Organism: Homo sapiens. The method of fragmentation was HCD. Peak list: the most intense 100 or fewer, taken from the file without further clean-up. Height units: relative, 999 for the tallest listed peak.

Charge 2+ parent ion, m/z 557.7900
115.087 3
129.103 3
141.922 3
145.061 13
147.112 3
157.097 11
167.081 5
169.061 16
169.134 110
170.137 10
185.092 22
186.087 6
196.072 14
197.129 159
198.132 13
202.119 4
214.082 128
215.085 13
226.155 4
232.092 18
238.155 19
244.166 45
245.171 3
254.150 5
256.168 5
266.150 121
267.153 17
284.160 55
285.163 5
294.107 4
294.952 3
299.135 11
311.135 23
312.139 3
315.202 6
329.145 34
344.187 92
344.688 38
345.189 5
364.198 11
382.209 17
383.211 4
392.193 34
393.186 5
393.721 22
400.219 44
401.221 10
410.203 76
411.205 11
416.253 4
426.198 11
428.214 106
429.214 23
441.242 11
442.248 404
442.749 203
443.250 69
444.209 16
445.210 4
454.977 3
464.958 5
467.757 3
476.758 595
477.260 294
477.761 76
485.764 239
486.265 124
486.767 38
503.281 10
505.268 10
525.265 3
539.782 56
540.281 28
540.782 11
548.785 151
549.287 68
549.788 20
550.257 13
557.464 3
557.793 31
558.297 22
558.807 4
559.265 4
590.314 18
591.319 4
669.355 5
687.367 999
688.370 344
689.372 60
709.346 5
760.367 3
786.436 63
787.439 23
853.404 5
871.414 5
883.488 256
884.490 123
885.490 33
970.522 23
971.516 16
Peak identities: 147.112 = y1 | 244.166 = y2 | 315.202 = y3 | 416.253 = y4 | 503.281 = y5 | 590.314 = y6 | 687.367 = y7 | 344.187 = y7^2 | 786.436 = y8 | 393.721 = y8^2 | 883.488 = y9 | 442.248 = y9^2 | 970.522 = y10 | 485.764 = y10^2 | 145.061 = b2 | 232.092 = b3 | 329.145 = b4 | 428.214 = b5 | 525.265 = b6 | 871.414 = b10 | 129.103 = y1-H2O | 226.155 = y2-H2O | 669.355 = y7-H2O | 476.758 = y10-H2O^2 | 214.082 = b3-H2O | 311.135 = b4-H2O | 410.203 = b5-H2O | 853.404 = b10-H2O | 400.219 = a5 | 548.785 = precursor-H2O^2 | 557.793 = precursor^2 | 157.097 = internal SP-CO | 167.081 = internal SP-H2O | 169.134 = internal PV-CO | 185.092 = internal SP | 197.129 = internal PV | 266.150 = internal SPV-H2O | 284.160 = internal SPV | 444.209 = internal PSSTA | 170.137 = internal PV-CO iso1 | 198.132 = internal PV iso1 | 215.085 = b3-H2O iso1 | 245.171 = y2 iso1 | 267.153 = internal SPV-H2O iso1 | 285.163 = internal SPV iso1 | 312.139 = b4-H2O iso1 | 344.688 = y7^2 iso1 | 345.189 = y7^2 iso2 | 401.221 = a5 iso1 | 411.205 = b5-H2O iso1 | 429.214 = b5 iso1 | 442.749 = y9^2 iso1 | 443.250 = y9^2 iso2 | 445.210 = internal PSSTA iso1 | 477.260 = y10-H2O^2 iso1 | 477.761 = y10-H2O^2 iso2 | 486.265 = y10^2 iso1 | 486.767 = y10^2 iso2 | 549.287 = precursor-H2O^2 iso1 | 549.788 = precursor-H2O^2 iso2 | 558.297 = precursor^2 iso1 | 591.319 = y6 iso1 | 688.370 = y7 iso1 | 689.372 = y7 iso2 | 787.439 = y8 iso1 | 884.490 = y9 iso1 | 885.490 = y9 iso2
First choice: GSSPVPSSTAPK
ID confidence: 99%
Modified residues: none; Chemical formula: C47H79N13O18; Calculated monoisotopic mass: 1113.5666 Da; Explained intensity: 94%; Backbone bonds with an ion: 10 of 11; Source protein: Rabenosyn-5 (RBSN, Q9H1K0); Order not fixed by the main ion series: G1-S2